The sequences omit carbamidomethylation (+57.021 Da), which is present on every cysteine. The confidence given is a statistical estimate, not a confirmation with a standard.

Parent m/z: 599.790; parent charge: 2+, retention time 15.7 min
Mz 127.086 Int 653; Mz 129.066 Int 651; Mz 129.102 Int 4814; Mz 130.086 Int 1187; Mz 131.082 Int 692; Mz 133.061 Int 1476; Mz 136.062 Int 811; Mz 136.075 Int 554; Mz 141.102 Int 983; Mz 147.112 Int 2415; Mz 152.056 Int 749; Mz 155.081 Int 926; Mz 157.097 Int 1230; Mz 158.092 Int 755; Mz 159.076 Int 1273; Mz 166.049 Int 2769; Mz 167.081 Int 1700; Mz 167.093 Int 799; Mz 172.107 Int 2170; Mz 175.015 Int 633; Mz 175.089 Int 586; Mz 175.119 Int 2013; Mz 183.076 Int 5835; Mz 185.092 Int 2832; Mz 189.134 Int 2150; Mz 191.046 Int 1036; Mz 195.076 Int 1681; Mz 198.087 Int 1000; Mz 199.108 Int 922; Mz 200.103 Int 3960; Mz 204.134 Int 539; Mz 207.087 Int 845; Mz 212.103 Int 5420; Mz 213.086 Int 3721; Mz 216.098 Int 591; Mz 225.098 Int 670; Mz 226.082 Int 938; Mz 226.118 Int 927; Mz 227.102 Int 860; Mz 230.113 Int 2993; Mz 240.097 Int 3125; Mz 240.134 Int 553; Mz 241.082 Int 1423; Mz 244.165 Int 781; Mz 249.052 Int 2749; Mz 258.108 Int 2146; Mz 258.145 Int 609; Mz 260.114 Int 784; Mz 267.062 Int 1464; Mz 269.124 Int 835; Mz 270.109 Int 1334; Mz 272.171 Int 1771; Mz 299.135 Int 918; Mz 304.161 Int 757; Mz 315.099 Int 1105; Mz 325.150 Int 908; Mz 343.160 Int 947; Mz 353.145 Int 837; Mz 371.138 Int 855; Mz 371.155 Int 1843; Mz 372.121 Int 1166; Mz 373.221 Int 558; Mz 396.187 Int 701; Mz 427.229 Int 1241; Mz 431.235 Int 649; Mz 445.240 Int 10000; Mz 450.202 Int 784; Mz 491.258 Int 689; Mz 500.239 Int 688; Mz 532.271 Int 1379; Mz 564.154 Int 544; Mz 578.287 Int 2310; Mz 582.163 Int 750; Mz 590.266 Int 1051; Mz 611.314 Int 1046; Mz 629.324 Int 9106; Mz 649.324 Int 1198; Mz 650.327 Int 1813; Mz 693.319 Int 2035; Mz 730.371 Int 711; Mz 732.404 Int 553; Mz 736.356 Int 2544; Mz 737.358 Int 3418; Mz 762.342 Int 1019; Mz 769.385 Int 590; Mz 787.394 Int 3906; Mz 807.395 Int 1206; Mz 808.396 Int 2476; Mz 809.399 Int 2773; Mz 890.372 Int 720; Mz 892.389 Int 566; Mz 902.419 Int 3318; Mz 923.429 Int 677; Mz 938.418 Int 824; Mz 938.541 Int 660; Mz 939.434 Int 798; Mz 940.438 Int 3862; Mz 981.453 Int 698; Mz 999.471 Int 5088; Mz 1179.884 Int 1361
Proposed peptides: {"AQPDGTPSPGGSK": "very strong"}
Bonds covered: 8 of 12 | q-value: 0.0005
Annotated peaks: 129.102 = y1-18; 130.086 = y1-17; 147.112 = y1; 172.107 = a2; 183.076 = b2-17; 200.103 = b2; 212.103 = internal PGG; 270.109 = internal PDG; 299.135 = internal SPGG; 343.160 = internal GTPS; 371.155 = internal PDGT; 396.187 = internal PSPGG; 427.229 = y5-18; 445.240 = y5; 500.239 = y11^2+; 532.271 = y6; 611.314 = y7-18; 629.324 = y7; 730.371 = y8; 769.385 = y9-18; 787.394 = y9; 902.419 = y10; 981.453 = y11-18; 999.471 = y11

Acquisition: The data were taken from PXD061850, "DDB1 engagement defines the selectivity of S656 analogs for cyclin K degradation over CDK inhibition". The biological source of the sample is Homo sapiens. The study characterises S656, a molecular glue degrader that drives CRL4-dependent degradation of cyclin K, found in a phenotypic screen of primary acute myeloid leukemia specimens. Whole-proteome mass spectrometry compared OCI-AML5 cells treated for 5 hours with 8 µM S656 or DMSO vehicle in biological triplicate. Sample conditions: strain: OCI-AML5; material: cells. Digestion was done with trypsin. Which instrument and fragmentation? Q Exactive HF and HCD.